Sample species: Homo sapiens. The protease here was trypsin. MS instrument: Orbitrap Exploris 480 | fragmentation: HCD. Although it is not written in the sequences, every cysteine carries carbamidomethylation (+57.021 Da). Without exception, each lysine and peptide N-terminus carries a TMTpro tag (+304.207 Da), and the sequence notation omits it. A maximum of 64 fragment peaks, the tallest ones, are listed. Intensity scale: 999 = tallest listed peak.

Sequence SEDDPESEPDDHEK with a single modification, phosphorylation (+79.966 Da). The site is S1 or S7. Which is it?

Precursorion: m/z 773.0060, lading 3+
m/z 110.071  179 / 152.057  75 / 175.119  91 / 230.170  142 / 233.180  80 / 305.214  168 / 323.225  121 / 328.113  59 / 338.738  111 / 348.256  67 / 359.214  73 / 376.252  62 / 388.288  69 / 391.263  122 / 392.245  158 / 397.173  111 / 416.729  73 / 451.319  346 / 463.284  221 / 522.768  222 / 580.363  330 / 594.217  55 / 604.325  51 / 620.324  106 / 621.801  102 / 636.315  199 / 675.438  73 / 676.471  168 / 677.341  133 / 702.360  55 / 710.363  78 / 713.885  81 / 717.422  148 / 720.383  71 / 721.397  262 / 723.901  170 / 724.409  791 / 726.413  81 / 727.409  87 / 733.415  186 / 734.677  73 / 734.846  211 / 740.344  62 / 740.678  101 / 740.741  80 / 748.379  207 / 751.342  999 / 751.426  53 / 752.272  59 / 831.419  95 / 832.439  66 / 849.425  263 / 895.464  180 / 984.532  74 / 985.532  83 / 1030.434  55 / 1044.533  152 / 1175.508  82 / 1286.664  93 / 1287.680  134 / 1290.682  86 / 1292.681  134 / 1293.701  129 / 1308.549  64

The modification is placed on S7, which gives SEDDPES[Phospho]EPDDHEK. Placement on S7 fits b(1) at 392.245, b(3) at 636.315 and b(4) at 751.342; placement on S1 does not.

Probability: 0.99
Marked peaks:
immonium H 110.071
tag ion 305.214
int DDP 328.113
y(3)²⁺ 359.214
b(1) 392.245
y(4)²⁺ 416.729
y(1) 451.319
y(6)²⁺ 522.768
y(2) 580.363
int PDDHE 594.217
y(8)-H3PO4²⁺ 621.801
b(3) 636.315
y(3) 717.422
y(10)-H3PO4²⁺ 734.846
parent-H3PO4³⁺ 740.344
parent-H3PO4³⁺ iso1 740.678
b(4) 751.342
y(6) 1044.533
b(8)-H3PO4 1175.508